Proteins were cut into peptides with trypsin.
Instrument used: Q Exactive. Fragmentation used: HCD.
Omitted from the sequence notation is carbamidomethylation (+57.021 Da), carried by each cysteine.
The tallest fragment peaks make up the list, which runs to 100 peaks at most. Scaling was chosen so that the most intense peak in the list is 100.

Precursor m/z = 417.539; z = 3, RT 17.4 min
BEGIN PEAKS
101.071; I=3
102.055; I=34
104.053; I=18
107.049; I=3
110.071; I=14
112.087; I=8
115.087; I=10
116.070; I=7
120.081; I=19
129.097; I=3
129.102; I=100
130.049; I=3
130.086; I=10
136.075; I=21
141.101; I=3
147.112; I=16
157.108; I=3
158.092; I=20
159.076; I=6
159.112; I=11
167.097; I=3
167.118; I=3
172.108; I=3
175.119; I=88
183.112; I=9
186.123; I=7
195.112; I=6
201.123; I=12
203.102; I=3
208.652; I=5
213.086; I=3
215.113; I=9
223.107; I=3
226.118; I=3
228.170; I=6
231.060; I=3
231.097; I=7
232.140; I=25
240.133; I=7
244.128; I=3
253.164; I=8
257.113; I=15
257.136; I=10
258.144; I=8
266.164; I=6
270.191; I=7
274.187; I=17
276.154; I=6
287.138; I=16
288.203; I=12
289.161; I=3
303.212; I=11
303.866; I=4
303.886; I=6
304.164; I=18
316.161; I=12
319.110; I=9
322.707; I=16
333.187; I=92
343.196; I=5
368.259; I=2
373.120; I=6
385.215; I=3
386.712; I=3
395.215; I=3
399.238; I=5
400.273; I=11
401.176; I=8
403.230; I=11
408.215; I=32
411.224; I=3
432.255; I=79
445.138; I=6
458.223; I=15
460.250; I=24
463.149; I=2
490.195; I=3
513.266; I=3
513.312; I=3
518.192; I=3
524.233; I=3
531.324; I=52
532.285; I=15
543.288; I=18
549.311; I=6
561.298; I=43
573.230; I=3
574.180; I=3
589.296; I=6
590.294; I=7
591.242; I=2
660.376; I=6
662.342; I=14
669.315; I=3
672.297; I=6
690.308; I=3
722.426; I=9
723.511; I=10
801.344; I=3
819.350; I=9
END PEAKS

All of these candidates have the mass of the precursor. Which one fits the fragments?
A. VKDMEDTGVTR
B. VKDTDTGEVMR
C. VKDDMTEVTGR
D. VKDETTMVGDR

Candidate C: VKDDMTEVTGR. b and y ions matched: 5 for A, 3 for B, 12 for C and 3 for D.

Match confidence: 95%
Fragment assignments: [(175.119, "y1"), (232.140, "y2"), (333.187, "y3"), (167.097, "y3 2+"), (432.255, "y4"), (561.298, "y5"), (662.342, "y6"), (228.170, "b2"), (343.196, "b3"), (458.223, "b4"), (690.308, "b6"), (819.350, "b7"), (157.108, "y1-H2O"), (158.092, "y1-NH3"), (215.113, "y2-NH3"), (316.161, "y3-NH3"), (543.288, "y5-H2O"), (672.297, "b6-H2O"), (801.344, "b7-H2O"), (401.176, "b7-H2O 2+"), (240.133, "int. VTG-H2O"), (258.144, "int. VTG"), (463.149, "int. DDMT"), (490.195, "int. KDDM"), (102.055, "immonium E"), (104.053, "immonium M"), (112.087, "immonium R-NH3")]